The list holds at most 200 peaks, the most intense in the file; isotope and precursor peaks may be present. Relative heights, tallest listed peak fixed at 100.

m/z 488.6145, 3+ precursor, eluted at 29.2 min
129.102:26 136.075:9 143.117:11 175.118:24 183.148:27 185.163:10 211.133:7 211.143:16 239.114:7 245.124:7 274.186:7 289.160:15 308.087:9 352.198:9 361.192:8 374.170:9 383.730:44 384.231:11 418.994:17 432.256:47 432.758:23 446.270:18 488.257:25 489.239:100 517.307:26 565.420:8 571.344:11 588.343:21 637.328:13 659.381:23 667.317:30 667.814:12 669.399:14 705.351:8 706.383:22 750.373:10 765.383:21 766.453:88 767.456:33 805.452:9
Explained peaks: {"175.118": "y1+", "239.114": "b2+", "274.186": "y2+", "352.198": "b3+", "446.270": "y4+", "517.307": "y5+", "588.343": "y6+", "659.381": "y7+", "706.383": "b7+", "805.452": "b8+"}
Candidates, best first:
1. THLVSPAVAAATAVR (prob. 0.99)
Elemental formula: C64H110N20O19; Theoretical neutral mass: 1462.8256 Da; Mass error: -2.7 ppm; Matched intensity: 20%; Bonds covered: 9 of 14; Taxon: Mycolicibacterium smegmatis; Measured neutral mass: 1462.822 Da

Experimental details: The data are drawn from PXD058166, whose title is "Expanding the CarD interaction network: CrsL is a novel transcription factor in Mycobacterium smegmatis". The sample originates from Mycolicibacterium smegmatis. Conditions of this sample: material: cells; genotype: CarD-FLAG; treatment: anhydrotetracycline induction; dose: 1 ng/mL anhydrotetracycline; time: stationary phase (24 h); medium: Middlebrook 7H9 with 0.2% glycerol and 0.05% Tween 80; extract: anti-FLAG immunoprecipitation eluate. Protease for the digest: trypsin. These are HCD spectra acquired on Orbitrap Fusion Lumos.